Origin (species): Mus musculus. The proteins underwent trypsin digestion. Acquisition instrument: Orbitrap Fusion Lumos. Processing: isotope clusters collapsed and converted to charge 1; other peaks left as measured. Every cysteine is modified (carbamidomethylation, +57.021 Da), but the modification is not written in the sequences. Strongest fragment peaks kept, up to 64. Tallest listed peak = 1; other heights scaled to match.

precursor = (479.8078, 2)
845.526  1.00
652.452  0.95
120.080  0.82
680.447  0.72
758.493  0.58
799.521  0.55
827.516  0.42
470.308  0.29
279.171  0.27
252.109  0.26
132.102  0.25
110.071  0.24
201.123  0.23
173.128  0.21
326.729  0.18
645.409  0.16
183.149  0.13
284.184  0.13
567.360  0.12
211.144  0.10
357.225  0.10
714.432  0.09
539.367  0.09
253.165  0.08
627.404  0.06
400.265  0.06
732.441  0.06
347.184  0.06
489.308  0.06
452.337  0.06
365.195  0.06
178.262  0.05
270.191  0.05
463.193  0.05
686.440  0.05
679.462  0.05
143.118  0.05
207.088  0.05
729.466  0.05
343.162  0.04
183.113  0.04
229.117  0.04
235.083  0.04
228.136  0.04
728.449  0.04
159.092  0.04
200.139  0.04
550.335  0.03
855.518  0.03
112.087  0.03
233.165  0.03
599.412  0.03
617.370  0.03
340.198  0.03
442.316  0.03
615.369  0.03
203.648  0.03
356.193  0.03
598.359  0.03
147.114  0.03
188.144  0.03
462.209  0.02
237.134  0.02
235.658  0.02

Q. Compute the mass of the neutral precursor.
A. Mass (neutral) 957.601 Da, computed as (m/z − 1.00728) × 2.

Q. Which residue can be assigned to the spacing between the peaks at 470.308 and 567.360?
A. For a gap of 97.052, the match is proline (P), with residue mass 97.053.

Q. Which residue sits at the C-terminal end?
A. Leucine or isoleucine, symbol L/I.

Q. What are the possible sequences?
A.
1. LSLRPIFL (prob. 99%)

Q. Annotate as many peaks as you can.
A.
112.087	imm(R-NH3)
120.080	imm(F)
132.102	y1
173.128	a2
183.113	b2-H2O
183.149	internal-PI-CO
201.123	b2
211.144	internal-PI
235.658	b4++
270.191	internal-LR
279.171	y2
284.184	b5++
357.225	internal-SLR
442.316	a4
470.308	b4
489.308	y4
539.367	a5
550.335	b5-NH3
567.360	b5
645.409	y5
652.452	a6
680.447	b6
758.493	y6
799.521	a7
827.516	b7
845.526	y7

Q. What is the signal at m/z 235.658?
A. Assignment for m/z 235.658: b4++, i.e. the first 4 residues (LSLR), charge 2+.

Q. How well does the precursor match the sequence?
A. The m/z should be 479.8078 in theory, so the error is -0.1 ppm.